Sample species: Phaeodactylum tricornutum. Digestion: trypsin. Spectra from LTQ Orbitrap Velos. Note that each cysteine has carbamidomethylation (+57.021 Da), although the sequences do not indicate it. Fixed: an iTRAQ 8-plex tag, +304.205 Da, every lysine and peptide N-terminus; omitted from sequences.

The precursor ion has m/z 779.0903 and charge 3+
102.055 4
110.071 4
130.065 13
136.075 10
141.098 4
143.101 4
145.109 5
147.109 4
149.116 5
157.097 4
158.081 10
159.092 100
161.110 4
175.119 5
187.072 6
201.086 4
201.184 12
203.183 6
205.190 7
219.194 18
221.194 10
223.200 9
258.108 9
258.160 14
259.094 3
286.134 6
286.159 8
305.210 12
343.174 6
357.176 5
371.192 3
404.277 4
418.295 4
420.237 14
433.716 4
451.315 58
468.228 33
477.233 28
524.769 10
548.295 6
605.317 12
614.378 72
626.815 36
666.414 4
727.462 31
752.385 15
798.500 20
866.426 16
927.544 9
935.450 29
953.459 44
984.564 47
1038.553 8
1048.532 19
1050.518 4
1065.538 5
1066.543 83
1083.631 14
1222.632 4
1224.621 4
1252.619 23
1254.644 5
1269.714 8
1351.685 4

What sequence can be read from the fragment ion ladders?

Given a precursor m/z of 779.0903 and a charge of 3+, the neutral mass equals 2334.249 Da.

y ions, from the C-terminus, starting at water plus a proton (19.018):
y1 451.315: +432.297 = K(+304.21)
y2 614.378: +163.063 = Y
y3 727.462: +113.084 = L/I
y4 798.500: +71.038 = A
y5 927.544: +129.044 = E
y6 984.564: +57.020 = G
y7 1083.631: +99.067 = V
y8 1269.714: +186.083 = W
From the final y ion to the full peptide (MH+): 1065.54 = a gap, not read here

Start at 1.007 (a proton) and follow the b series from the N-terminus:
b1 420.237: +419.230 = D with the terminal +304.21
b2 548.295: +128.058 = Q
b3 605.317: +57.022 = G
b4 752.385: +147.068 = F
b5 866.426: +114.041 = N
b6 953.459: +87.033 = S
b7 1066.543: +113.084 = L/I
b8 1252.619: +186.076 = W
b9 1351.685: +99.066 = V

The peptide in the match is DQGFNSIWVGEALYK, at 2334.247 Da by calculation. Note that the steps do not separate L from I.

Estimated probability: 99%
Ions assigned: 159.092 = Imm-W; 1066.543 = b7; 614.378 = y2; 451.315 = y1; 984.564 = y6; 953.459 = b6; 727.462 = y3; 935.450 = b6-H2O; 477.233 = EALY internal; 1252.619 = b8; 798.500 = y4; 1048.532 = b7-H2O; 866.426 = b5; 752.385 = b4; 1083.631 = y7; 420.237 = b1; 605.317 = b3; 305.210 = tag ion; 136.075 = Imm-Y; 258.108 = GEA internal; 927.544 = y5; 1038.553 = a7; 1269.714 = y8; 548.295 = b2; 187.072 = GE internal; 343.174 = WVG internal; 357.176 = VGEA internal; 157.097 = VG internal; 201.086 = EA internal; 1224.621 = a8; 102.055 = Imm-E; 1351.685 = b9; 371.192 = GEAL internal